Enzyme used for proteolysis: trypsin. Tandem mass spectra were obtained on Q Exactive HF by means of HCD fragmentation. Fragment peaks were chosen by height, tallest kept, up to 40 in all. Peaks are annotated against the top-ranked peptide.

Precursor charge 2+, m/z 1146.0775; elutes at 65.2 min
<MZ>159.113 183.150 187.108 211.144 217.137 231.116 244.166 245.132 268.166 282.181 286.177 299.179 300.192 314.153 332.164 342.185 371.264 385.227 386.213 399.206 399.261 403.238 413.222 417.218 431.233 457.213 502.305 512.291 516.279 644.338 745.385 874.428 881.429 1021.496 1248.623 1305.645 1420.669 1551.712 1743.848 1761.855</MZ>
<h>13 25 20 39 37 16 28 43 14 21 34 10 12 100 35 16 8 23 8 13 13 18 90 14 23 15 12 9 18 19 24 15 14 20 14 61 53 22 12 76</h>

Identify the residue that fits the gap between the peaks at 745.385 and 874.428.
A residue mass of 129.043, that of glutamate (E), matches the observed gap of 129.043.

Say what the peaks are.
* 314.153 = b3-H2O+
* 413.222 = b4-H2O+
* 1761.855 = y19+
* 1305.645 = y15+
* 1420.669 = y16+
* 245.132 = b2+
* 211.144 = int PL
* 217.137 = a2+
* 332.164 = b3+
* 286.177 = int SVV
* 244.166 = y2+
* 183.150 = int PL-CO
* 745.385 = y9+
* 431.233 = b4+
* 1551.712 = y17+
* 282.181 = int LSV-H2O
* 1021.496 = y11+
* 187.108 = int SV
* 644.338 = y8+
* 516.279 = y6+
* 403.238 = a4+
* 342.185 = int PLM
* 457.213 = int PLMN(+0.98)
* 874.428 = y10+
* 881.429 = y19++
* 268.166 = int SVV-H2O
* 1248.623 = y14+
* 399.261 = int LSVV
* 159.113 = int SV-CO
* 300.192 = int LSV
* 1743.848 = y19-H2O+
* 512.291 = b5-H2O+

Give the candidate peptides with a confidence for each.
MLSVVPLMN(+0.98)GGGLFETGAGGSAPK 99%

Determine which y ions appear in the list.
y2, y6, y8, y9, y10, y11, y14, y15, y16, y17 and y19.

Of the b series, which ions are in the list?
b2, b3 and b4.

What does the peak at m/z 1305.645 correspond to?
The annotation at m/z 1305.645 is y15+, which stands for the last 15 residues (GGGLFETGAGGSAPK), charge 1+.

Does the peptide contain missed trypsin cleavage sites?
No.